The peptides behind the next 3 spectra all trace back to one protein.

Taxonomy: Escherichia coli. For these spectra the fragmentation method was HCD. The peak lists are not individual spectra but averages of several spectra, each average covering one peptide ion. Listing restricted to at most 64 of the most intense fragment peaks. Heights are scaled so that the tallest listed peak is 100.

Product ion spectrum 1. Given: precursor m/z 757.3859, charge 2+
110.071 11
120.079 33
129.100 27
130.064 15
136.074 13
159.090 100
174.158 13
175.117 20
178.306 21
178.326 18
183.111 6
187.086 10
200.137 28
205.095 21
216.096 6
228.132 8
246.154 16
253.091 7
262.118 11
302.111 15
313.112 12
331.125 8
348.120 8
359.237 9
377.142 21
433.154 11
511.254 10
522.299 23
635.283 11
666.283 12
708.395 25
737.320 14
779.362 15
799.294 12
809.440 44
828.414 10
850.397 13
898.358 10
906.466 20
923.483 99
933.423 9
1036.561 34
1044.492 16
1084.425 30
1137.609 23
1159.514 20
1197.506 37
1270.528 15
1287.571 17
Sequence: FGGDTLNTSVYIAR
Probability correct: 0.99
Peak identities: y1 175.12, y2 246.15, y3 359.24, y4 522.30, y6 708.40, y7 809.44, y8 923.48, y9 1036.56, y10 1137.61, b2 205.10, b3 262.12, b4 377.14, y8-NH3 906.47, b2-H2O 187.09, LN-CO internal 200.14, NT internal 216.10, LN internal 228.13, GGDT internal 331.13, Imm-F 120.08, Imm-Y 136.07

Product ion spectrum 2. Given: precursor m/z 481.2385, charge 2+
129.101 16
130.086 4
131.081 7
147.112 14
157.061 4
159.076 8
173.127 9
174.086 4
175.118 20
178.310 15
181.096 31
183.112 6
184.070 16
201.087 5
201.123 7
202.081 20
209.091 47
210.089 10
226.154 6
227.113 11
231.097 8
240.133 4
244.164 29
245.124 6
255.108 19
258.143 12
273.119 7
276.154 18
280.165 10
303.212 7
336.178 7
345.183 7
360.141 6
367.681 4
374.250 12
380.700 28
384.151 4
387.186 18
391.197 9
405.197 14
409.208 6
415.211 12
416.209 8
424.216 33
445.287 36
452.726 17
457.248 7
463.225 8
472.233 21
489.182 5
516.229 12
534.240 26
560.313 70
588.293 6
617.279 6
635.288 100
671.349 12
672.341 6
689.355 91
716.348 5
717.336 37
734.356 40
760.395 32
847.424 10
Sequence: GGSAEDAAKR
Probability correct: 0.99
Peak identities: y1 175.12, y2 303.21, y3 374.25, y4 445.29, y5 560.31, y6 689.36, y6(2+) 345.18, y7 760.40, y7(2+) 380.70, y8 847.42, y8(2+) 424.22, y9(2+) 452.73, b3 202.08, b4 273.12, y6-H2O 671.35, y6-H2O(2+) 336.18, y8-H2O(2+) 415.21, b3-H2O 184.07, b4-H2O 255.11, b5-H2O 384.15, a3 174.09, a4 245.12, parent-H2O(2+) 472.23, SA-CO internal 131.08, SA internal 159.08, AE internal 201.09, y6-H2O iso1 672.34

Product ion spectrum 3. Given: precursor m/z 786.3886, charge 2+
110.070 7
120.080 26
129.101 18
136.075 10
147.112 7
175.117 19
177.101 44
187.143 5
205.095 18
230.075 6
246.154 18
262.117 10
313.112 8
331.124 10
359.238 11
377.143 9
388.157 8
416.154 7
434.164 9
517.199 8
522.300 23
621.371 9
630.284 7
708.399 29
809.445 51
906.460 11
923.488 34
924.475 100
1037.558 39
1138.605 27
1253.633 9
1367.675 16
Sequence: GFGGDTLN(deam)TSVYIAR
Probability correct: 0.99
Peak identities: y1 175.12, y2 246.15, y3 359.24, y4 522.30, y5 621.37, y6 708.40, y7 809.45, y8 924.48, y9 1037.56, y10 1138.61, y11 1253.63, y13 1367.68, b2 205.10, b3 262.12, b5 434.16, y8-H2O 906.46, b5-H2O 416.15, b6-H2O 517.20, b7-H2O 630.28, a2 177.10, GGD internal 230.08, GGDT internal 331.12, FGGD internal 377.14, Imm-F 120.08, Imm-Y 136.08

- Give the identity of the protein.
  2-dehydro-3-deoxygluconokinase (kdgK, P37647).

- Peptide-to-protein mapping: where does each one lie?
  GFGGDTLNTSVYIAR (25-39), FGGDTLNTSVYIAR (26-39), GGSAEDAAKR (277-286).

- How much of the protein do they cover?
  Coverage 8% (25/309 residues).